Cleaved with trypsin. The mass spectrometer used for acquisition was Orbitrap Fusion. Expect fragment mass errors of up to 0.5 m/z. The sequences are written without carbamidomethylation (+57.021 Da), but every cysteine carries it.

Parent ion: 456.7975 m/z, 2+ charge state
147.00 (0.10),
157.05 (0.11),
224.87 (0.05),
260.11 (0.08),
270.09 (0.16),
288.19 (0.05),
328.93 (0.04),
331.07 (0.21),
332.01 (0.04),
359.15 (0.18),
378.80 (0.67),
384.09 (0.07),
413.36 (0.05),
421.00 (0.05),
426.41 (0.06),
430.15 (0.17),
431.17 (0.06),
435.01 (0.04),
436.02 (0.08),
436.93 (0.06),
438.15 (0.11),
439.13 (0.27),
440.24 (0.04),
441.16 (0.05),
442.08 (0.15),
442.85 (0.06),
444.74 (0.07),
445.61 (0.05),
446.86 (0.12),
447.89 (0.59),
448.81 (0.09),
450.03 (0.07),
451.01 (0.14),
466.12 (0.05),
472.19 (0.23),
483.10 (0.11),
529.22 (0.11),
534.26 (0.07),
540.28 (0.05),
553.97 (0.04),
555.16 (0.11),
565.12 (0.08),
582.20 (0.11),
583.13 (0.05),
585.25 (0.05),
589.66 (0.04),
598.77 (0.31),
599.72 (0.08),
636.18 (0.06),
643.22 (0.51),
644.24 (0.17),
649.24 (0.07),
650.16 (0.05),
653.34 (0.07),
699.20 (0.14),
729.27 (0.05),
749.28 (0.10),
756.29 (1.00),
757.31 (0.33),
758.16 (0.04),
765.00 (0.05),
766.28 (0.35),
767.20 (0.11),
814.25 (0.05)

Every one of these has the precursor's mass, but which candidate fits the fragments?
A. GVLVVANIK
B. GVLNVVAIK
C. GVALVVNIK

B, GVLNVVAIK.

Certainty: 0.99
Assignments: y1 147.00, y2 260.11, y3 331.07, y4 430.15, y5 529.22, y6 643.22, y7 756.29, y7++ 378.80, b2 157.05, b3 270.09, b4 384.09, b5 483.10, b6 582.20, b7 653.34, b8 766.28, b5-NH3 466.12, b6-NH3 565.12, b7-NH3 636.18, b8-NH3 749.28, p-H2O++ 447.89, y4 iso1 431.17, y6 iso1 644.24, y7 iso1 757.31, b8 iso1 767.20